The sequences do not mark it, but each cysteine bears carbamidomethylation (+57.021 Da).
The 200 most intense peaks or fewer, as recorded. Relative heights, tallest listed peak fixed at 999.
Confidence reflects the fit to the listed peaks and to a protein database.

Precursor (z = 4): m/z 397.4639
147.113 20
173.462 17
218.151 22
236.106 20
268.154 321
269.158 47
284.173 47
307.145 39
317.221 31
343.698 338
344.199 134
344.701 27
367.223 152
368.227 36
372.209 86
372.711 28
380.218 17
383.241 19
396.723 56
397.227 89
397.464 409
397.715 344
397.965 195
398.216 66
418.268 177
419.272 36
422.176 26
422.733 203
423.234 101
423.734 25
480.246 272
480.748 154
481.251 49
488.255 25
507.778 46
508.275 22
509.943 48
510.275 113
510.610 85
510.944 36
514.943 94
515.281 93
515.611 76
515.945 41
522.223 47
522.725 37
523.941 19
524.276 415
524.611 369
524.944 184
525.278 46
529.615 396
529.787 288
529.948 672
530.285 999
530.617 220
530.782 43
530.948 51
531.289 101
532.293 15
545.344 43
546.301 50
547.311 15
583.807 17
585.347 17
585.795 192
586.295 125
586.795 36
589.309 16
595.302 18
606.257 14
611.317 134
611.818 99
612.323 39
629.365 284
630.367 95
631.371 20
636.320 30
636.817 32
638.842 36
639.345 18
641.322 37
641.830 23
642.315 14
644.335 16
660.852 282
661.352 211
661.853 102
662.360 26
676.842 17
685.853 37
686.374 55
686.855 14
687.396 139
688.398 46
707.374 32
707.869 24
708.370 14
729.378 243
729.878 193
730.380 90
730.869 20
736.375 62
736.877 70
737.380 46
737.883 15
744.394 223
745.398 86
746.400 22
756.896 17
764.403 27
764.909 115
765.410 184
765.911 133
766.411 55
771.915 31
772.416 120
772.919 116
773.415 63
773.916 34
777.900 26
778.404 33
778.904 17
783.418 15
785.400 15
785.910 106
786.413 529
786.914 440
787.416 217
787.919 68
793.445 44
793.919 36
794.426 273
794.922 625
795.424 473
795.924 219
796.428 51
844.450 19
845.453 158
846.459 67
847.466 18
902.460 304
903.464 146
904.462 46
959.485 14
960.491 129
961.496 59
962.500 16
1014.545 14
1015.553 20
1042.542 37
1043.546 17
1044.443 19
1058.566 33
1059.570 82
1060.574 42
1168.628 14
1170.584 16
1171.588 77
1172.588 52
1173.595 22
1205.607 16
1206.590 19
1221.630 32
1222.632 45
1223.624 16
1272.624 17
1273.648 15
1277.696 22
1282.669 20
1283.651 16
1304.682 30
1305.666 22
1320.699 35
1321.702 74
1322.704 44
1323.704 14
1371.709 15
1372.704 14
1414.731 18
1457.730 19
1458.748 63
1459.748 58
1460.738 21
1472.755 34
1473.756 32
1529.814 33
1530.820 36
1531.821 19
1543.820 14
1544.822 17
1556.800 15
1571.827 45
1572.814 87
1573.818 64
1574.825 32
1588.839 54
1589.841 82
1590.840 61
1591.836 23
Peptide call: VTVTNPDTGRYVHK 99%
Chemical formula: C69H111N21O22
Theoretical neutral mass: 1585.8213 Da
Precursor mass error: +3.3 ppm
Intensity explained: 53%
Cleavages seen: 12 of 13
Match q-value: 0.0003
From protein: Contactin-1 (Cntn1, P12960)
Taxon: Mus musculus
Measured neutral mass: 1585.826 Da
Order not fixed by the main ion series: N5-P6
Identified fragments:
530.285,prec+++ iso2
529.948,prec+++ iso1
397.464,prec++++
529.615,prec+++
397.715,prec++++ iso1
343.698,z5++
268.154,z2
902.460,c9
629.365,c6
660.852,c12++
480.246,z8++
729.378,c13++
744.394,c7
530.617,prec+++ iso3
661.352,c12++ iso1
422.733,z7++
397.965,prec++++ iso2
729.878,c13++ iso1
585.795,z10++
418.268,c4
480.748,z8++ iso1
367.223,z3
903.464,c9 iso1
687.396,z5+H
344.199,z5++ iso1
611.317,c11++
960.491,z8+H
586.295,z10++ iso1
661.853,c12++ iso2
423.234,z7++ iso1
611.818,c11++ iso1
630.367,c6 iso1
730.380,c13++ iso2
745.398,c7 iso1
372.209,z6++
1171.588,z10+H
736.877,z13++ iso1
398.216,prec++++ iso3
736.375,z13++
961.496,z8+H iso1
1172.588,z10+H iso1
481.251,z8++ iso2
269.158,z2 iso1
284.173,y2
737.380,z13++ iso2
904.462,c9 iso2
688.398,z5+H iso1
1222.632,c11 iso1
612.323,c11++ iso2
685.853,z12++
586.795,z10++ iso2
793.919,prec++
368.227,z3 iso1
419.272,c4 iso1
1320.699,c12
1472.755,z13+H
1058.566,c10
1473.756,z13+H iso1
1221.630,c11
636.817,z11++ iso1
317.221,c3
636.320,z11++
372.711,z6++ iso1
344.701,z5++ iso2
662.360,c12++ iso3
423.734,z7++ iso2
1173.595,z10+H iso2
746.400,c7 iso2
218.151,c2
147.113,y1
631.371,c6 iso2
383.241,y3
844.450,z7
962.500,z8+H iso2
1170.584,z10
737.883,z13++ iso3
1371.709,z12+H
1372.704,z12+H iso1
959.485,z8

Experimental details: Sample from Mus musculus. Peptides were produced with trypsin as the protease. Spectra were acquired by ETD fragmentation; the instrument was LTQ Orbitrap Elite.